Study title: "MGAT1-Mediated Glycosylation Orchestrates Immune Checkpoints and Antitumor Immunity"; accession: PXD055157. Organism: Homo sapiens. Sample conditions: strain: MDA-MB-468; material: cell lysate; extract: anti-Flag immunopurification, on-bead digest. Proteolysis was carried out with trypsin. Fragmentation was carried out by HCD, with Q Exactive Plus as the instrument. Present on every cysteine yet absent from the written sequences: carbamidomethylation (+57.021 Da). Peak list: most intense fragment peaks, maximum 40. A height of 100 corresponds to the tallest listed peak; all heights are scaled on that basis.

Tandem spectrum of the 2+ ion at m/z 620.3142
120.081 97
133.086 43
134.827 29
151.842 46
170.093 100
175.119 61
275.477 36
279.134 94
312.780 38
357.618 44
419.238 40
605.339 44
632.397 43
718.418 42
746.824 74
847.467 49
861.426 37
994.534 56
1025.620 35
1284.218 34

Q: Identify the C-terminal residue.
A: Arginine (R).

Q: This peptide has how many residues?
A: Residues: 10.

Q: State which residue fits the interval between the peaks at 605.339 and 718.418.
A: The distance between the peaks is 113.079, which fits the residue mass of leucine or isoleucine (L/I), 113.084.

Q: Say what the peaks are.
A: {"175.119": "y1+", "419.238": "y3+", "605.339": "y5+", "718.418": "y6+", "847.467": "y7+", "994.534": "y8+", "120.081": "immonium F"}

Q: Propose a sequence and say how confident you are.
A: NMFELSVPFR 99%

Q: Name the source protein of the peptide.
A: Dedicator of cytokinesis protein 7 (DOCK7, Q96N67), residues 1172 to 1181.

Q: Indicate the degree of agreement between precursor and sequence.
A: Against the calculated m/z of 620.3132, the error is +1.7 ppm.

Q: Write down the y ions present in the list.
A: y1, y3, y5, y6, y7 and y8.